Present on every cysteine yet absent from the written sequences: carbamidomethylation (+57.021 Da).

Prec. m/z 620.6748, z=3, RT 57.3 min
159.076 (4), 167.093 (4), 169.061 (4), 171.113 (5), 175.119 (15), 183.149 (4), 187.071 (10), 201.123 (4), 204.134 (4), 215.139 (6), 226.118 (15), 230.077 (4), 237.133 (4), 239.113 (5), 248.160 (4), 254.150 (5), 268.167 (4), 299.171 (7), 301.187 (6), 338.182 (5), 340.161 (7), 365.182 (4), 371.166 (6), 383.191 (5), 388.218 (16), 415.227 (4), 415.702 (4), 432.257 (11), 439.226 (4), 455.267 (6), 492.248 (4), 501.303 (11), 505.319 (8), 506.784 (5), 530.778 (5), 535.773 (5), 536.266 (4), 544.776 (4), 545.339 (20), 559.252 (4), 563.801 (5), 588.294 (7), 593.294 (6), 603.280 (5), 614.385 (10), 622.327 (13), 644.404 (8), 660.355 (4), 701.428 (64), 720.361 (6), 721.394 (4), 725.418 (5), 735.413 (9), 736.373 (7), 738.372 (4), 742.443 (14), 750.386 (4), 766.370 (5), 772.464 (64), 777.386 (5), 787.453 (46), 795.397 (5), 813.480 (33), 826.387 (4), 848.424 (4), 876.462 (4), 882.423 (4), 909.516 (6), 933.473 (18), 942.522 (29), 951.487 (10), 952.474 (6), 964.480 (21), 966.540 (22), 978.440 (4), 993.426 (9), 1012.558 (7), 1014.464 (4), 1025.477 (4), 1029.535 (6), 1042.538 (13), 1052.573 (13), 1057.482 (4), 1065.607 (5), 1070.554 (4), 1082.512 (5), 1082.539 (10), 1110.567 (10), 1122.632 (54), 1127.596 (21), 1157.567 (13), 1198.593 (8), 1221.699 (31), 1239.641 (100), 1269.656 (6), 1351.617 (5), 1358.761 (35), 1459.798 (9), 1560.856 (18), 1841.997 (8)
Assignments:
159.076,a2
169.061,b2-H2O
171.113,int(GI)
175.119,y1
187.071,b2
215.139,int(IT)
237.133,int(HV)
239.113,int(TH)
338.182,int(THV)
340.161,int(TTH)
383.191,b4-H2O
415.227,y4-NH3
432.257,y4
439.226,int(TTHV)
455.267,y9++
535.773,b11-H2O++
544.776,b11++
545.339,y5
644.404,y6
701.428,y7
720.361,b7-H2O
721.394,y15-H2O++
738.372,b7
772.464,y8
777.386,b8-H2O
795.397,b8
876.462,b9-H2O
909.516,y9
933.473,b10-H2O
951.487,b10
966.540,y10
1065.607,y11
1122.632,y12
1198.593,b13-H2O
1221.699,y13
1358.761,y14
1459.798,y15
1560.856,y16
Leading candidate: EGITTHVGVGHAGVITGVR
Est. probability: 99%
Modifications: none | Formula: C80H134N26O25 | Calculated monoisotopic mass: 1859.0013 Da | Share of listed intensity explained: 45% | Bond coverage: 15 of 18 | From protein: Cilia- and flagella-associated protein 52 (g.14670, A0A1B6GZ07) | Order taken from the database: E1-G2, T16-V18

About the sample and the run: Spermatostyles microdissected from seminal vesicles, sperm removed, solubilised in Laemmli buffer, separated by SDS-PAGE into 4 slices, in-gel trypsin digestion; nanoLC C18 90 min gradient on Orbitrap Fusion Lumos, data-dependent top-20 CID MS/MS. Sample conditions: organism: Cuerna striata; material: spermatostyles (pooled from several males); extract: SDS-PAGE gel slice, in-gel tryptic digest; fraction: gel slice 3. The digesting enzyme was trypsin. Spectrometer: Orbitrap Fusion Lumos.